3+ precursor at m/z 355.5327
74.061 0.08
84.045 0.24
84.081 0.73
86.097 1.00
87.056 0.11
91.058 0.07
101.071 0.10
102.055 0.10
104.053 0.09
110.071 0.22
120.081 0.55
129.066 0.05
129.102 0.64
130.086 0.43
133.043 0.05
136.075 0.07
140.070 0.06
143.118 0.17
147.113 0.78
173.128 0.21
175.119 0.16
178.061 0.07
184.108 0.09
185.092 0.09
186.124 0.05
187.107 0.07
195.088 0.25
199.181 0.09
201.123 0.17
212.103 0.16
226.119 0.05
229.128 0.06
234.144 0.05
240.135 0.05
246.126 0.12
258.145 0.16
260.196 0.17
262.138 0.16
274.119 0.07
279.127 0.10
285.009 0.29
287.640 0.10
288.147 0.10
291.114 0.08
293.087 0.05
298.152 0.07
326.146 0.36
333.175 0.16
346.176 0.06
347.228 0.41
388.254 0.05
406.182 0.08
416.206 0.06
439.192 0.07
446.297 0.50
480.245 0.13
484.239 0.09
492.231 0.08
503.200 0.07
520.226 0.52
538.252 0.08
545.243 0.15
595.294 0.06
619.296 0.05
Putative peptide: GHPNNVVSIK
Assignment confidence: 0.99
Alternatives: -
Calculated monoisotopic mass: 1063.5774 Da
Precursor mass error: -1.1 ppm
Explained intensity: 56%
Bonds covered: 7 of 9
Protein: Kinesin-like protein KIF21B (Kif21b, Q9QXL1)
Location: 1348-1357
Taxon: Mus musculus
Residues whose order the peaks leave open: G1-H2, P3-N4
Fragment annotation:
* 74.061 = y1++
* 84.081 = imm. K-NH3
* 86.097 = imm. L/I
* 87.056 = imm. N
* 110.071 = imm. H
* 129.102 = y1-H2O
* 130.086 = y1-NH3
* 147.113 = y1
* 195.088 = b2
* 260.196 = y2
* 326.146 = int. PNN
* 347.228 = y3
* 406.182 = b4
* 446.297 = y4
* 492.231 = a5
* 503.200 = b5-NH3
* 520.226 = b5
* 619.296 = b6

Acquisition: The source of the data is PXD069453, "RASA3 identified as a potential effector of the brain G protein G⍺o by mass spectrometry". Biological source: Mus musculus. Recorded for this sample: material: whole brain lysate immunoprecipitate; treatment: control IgG IP; extract: gel plug in-gel tryptic digest. Enzymatic digestion was performed using trypsin. The mass spectrometer used for acquisition was Q Exactive Plus.